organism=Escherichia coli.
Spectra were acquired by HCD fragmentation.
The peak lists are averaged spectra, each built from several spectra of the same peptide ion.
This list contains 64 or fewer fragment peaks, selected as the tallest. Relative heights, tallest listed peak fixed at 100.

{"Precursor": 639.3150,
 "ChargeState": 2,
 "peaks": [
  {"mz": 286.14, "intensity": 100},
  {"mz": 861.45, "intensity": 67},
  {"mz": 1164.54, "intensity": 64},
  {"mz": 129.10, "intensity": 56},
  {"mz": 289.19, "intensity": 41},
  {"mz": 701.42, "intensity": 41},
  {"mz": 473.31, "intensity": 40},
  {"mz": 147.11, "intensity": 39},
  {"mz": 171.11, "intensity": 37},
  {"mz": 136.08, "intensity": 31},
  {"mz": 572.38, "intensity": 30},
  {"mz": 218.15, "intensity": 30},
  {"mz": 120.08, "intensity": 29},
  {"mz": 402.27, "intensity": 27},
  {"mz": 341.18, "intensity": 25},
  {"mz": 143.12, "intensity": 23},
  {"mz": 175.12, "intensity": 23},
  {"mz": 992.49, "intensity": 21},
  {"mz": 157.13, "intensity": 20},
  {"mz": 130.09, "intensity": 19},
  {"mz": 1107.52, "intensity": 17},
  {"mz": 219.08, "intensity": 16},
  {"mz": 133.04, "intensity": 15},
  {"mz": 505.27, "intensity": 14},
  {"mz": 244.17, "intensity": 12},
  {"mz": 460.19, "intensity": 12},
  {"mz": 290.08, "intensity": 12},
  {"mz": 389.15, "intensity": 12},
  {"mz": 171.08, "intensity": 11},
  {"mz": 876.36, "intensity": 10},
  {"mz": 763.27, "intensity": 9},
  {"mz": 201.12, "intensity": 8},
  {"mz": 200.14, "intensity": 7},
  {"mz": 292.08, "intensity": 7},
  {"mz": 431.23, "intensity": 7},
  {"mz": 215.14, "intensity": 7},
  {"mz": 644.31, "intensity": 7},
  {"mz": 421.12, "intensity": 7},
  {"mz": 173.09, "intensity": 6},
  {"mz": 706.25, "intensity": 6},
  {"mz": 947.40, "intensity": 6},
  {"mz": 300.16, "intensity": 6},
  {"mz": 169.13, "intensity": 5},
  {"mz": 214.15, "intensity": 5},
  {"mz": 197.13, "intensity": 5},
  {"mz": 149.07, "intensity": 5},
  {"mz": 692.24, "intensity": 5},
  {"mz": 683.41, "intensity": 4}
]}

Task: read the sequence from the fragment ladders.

Precursor m/z 639.3150 at 2+ works out to 1276.615 Da neutral mass.

The y-ion series, read from the C-terminus, with a start of 19.018 (water plus a proton):
y1 147.11: +128.09 = K
y2 218.15: +71.04 = A
y3 289.19: +71.04 = A
y4 402.27: +113.08 = L/I
y5 473.31: +71.04 = A
y6 572.38: +99.07 = V
y7 701.42: +129.04 = E
y 861.45: +160.03 = tentatively C + G, order unknown
y 992.49: +131.04 = M
y 1107.52: +115.03 = D
y 1164.54: +57.02 = G
Step from the final y ion to the whole peptide (MH+): 113.08 = L/I

Take a proton (1.007) as the start and read the b series from the N-terminus:
b2 171.11: +170.10 = tentatively A + V, or G + L/I, order unknown
b3 286.14: +115.03 = D
b 706.25: +420.11 = residues left unassigned
b 876.36: +170.11 = tentatively A + V, or G + L/I, order unknown

Together the steps give LGDM<160.03>EVALAAK, with each open stretch written as its mass. Any L could be I.

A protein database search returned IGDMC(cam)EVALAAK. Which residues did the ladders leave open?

Gap 160.03 -> C(cam) (160.031)
Total: 1276.616 Da calculated, 1276.615 Da from the precursor.

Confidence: 0.99
Peak identities:
129.10 y1-H2O
130.09 y1-NH3
133.04 C(cam) immonium
143.12 a2
147.11 y1
171.11 b2
200.14 y2-H2O
201.12 y2-NH3
218.15 y2
286.14 b3
289.19 y3
290.08 int(C(cam)E)
292.08 int(MC(cam))
300.16 int(EVA)
389.15 int(C(cam)EV)
402.27 y4
421.12 int(MC(cam)E)
431.23 y8++
460.19 int(C(cam)EVA)
473.31 y5
572.38 y6
683.41 y7-H2O
701.42 y7
706.25 b6
861.45 y8
876.36 b8
992.49 y9
1107.52 y10
1164.54 y11